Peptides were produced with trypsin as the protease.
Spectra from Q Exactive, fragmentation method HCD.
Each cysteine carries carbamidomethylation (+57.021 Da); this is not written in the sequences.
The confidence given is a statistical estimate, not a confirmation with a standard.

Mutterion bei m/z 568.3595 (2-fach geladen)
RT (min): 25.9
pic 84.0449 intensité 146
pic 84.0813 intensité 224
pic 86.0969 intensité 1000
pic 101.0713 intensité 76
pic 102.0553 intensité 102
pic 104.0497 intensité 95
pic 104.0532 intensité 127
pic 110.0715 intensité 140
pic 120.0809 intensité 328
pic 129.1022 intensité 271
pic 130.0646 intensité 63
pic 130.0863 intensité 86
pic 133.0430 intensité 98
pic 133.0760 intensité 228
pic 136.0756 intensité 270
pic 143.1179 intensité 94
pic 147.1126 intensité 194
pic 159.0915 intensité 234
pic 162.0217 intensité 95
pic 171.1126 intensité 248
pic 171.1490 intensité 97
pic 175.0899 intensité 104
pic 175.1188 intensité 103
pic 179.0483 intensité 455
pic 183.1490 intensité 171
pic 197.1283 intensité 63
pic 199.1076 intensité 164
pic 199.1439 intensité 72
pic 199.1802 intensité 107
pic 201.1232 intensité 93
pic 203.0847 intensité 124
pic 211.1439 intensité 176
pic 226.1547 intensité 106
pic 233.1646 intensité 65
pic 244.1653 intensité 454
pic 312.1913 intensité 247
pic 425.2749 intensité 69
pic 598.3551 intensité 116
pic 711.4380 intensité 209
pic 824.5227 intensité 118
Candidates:
- TPLIISGPIPK: secure, 99%
PTMs: none
Calculated mass: 1134.7012 Da
Error: +2.8 ppm
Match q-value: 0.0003
Order taken from the database: T1-P2, S6-I9
Fragment assignments: imm L/I at 86.10, y2 at 244.17, y1-H2O at 129.10, a2 at 171.11, b3 at 312.19, imm K-NH3 at 84.08, y7 at 711.44, y1 at 147.11, internal-PL at 211.14, internal-PL-CO at 183.15, b2 at 199.11, y8 at 824.52, y6 at 598.36, y2-H2O at 226.15, internal-IS at 201.12, y1-NH3 at 130.09, b4 at 425.27